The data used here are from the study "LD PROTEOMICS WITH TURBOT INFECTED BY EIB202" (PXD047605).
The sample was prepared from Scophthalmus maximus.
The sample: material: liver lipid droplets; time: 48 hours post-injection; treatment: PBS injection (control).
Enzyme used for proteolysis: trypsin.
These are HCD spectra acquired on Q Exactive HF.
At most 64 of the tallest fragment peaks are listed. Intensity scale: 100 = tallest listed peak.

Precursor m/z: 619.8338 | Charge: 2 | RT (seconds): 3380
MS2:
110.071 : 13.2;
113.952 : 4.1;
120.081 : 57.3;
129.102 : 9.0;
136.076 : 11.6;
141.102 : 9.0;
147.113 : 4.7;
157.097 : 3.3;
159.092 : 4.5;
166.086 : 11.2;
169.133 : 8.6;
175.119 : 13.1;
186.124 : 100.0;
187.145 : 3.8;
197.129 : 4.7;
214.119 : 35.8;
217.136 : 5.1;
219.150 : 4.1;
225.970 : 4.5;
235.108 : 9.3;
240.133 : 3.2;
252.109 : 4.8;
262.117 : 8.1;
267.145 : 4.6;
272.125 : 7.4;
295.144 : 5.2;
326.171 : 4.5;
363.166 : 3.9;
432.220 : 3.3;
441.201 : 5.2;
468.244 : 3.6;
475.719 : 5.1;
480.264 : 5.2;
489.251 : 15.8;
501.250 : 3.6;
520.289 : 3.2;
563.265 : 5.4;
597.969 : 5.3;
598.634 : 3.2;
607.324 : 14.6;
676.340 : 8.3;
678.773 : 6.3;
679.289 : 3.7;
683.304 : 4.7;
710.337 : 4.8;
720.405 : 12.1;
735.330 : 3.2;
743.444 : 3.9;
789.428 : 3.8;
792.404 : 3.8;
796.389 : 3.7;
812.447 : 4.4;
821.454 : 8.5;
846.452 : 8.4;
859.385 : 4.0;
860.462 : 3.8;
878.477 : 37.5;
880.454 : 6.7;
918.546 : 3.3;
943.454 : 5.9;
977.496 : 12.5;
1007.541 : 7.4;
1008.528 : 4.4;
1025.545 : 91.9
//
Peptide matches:
1) [Carbamidomethyl]-GVFGTISTMIR	60%
Precursor neutral mass: 1237.653 Da
Peak identities: [(175.119, "y1"), (520.289, "y4"), (607.324, "y5"), (720.405, "y6"), (821.454, "y7"), (878.477, "y8"), (1025.545, "y9"), (214.119, "b2"), (860.462, "y8-H2O"), (1007.541, "y9-H2O"), (501.250, "b5-H2O"), (186.124, "a2"), (120.081, "immonium F")]